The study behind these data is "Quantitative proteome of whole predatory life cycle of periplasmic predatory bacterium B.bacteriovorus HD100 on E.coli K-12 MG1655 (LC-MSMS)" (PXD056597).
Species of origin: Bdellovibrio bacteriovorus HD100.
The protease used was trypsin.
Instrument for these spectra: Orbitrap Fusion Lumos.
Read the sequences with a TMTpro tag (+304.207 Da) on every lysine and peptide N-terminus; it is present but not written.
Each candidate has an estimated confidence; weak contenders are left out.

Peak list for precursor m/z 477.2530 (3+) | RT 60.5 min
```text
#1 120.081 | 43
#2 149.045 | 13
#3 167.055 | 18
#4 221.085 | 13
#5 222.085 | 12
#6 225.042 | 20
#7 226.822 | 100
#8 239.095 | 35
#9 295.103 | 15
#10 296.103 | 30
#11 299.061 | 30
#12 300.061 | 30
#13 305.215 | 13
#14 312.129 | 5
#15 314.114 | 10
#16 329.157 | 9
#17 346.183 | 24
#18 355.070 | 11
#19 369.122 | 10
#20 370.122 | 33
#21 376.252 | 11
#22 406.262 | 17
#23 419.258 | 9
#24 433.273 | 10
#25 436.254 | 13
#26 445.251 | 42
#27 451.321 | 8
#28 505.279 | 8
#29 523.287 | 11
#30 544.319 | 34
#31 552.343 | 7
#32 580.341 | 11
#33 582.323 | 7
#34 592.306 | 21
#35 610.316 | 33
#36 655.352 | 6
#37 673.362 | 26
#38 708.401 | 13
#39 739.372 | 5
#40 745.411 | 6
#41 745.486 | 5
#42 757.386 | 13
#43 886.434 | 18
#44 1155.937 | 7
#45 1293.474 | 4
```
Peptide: MSSFEVVNGR [near certain]
Bond coverage: 7 of 9
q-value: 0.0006
Protein: Uncharacterized protein (Bd3702, Q6MH56)
Protein positions: 349-358
Taxon: Bdellovibrio bacteriovorus
Neutral mass: 1428.737 Da
Order not shown by the fragments: N8-R10
Fragment ions:
```text
#1 120.081 | 43 [Imm-F]
#2 149.045 | 13 [unknown]
#3 167.055 | 18 [unknown]
#4 221.085 | 13 [unknown]
#5 222.085 | 12 [unknown]
#6 225.042 | 20 [unknown]
#7 226.822 | 100 [unknown]
#8 239.095 | 35 [unknown]
#9 295.103 | 15 [unknown]
#10 296.103 | 30 [unknown]
#11 299.061 | 30 [unknown]
#12 300.061 | 30 [unknown]
#13 305.215 | 13 [intact tag]
#14 312.129 | 5 [unknown]
#15 314.114 | 10 [unknown]
#16 329.157 | 9 [y3-NH3]
#17 346.183 | 24 [y3]
#18 355.070 | 11 [unknown]
#19 369.122 | 10 [unknown]
#20 370.122 | 33 [unknown]
#21 376.252 | 11 [unknown]
#22 406.262 | 17 [unknown]
#23 419.258 | 9 [unknown]
#24 433.273 | 10 [unknown]
#25 436.254 | 13 [b1]
#26 445.251 | 42 [y4]
#27 451.321 | 8 [unknown]
#28 505.279 | 8 [b2-H2O]
#29 523.287 | 11 [b2]
#30 544.319 | 34 [y5]
#31 552.343 | 7 [unknown]
#32 580.341 | 11 [unknown]
#33 582.323 | 7 [a3]
#34 592.306 | 21 [b3-H2O]
#35 610.316 | 33 [b3]
#36 655.352 | 6 [y6-H2O]
#37 673.362 | 26 [y6]
#38 708.401 | 13 [unknown]
#39 739.372 | 5 [b4-H2O]
#40 745.411 | 6 [unknown]
#41 745.486 | 5 [unknown]
#42 757.386 | 13 [b4]
#43 886.434 | 18 [b5]
#44 1155.937 | 7 [unknown]
#45 1293.474 | 4 [unknown]
```